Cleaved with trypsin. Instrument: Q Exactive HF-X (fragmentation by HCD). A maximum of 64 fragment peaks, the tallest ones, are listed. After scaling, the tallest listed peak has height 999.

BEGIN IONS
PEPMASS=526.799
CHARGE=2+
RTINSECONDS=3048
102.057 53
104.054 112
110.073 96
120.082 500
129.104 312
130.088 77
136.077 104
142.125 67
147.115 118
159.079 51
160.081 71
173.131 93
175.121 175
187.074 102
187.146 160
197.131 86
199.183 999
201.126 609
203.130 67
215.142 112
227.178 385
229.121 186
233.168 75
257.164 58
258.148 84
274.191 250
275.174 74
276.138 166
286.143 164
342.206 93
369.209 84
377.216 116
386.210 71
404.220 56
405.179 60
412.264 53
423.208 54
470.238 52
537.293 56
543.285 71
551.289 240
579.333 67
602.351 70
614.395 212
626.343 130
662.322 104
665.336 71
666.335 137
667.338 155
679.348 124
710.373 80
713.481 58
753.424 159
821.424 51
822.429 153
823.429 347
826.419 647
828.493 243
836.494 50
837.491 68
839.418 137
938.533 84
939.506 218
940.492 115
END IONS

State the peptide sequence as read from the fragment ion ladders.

The precursor has m/z 526.799 and charge 2+, which gives a neutral mass of 1051.583 Da.

The y ions, taken from the C-terminus, build up from water plus a proton (19.018):
y1 147.115: +128.097 = K
y2 275.174: +128.059 = Q
y3 404.220: +129.046 = E
y4 551.289: +147.069 = F
y5 679.348: +128.059 = Q
y6 826.419: +147.071 = F
y7 939.506: +113.087 = L/I
Beyond the last y ion, up to the whole peptide (MH+): 113.08 = L/I

ILFQFEQK is the matched peptide, and its calculated mass is 1051.570 Da. The masses do not tell L from I, so that choice is not read from the ladders.

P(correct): 0.99
Fragment matches: 147.115 y1; 275.174 y2; 404.220 y3; 551.289 y4; 679.348 y5; 826.419 y6; 939.506 y7; 227.178 b2; 129.104 y1-H2O; 130.088 y1-NH3; 257.164 y2-H2O; 258.148 y2-NH3; 386.210 y3-H2O; 662.322 y5-NH3; 199.183 a2; 405.179 int QFE; 423.208 int FQF; 102.057 Imm-E; 120.082 Imm-F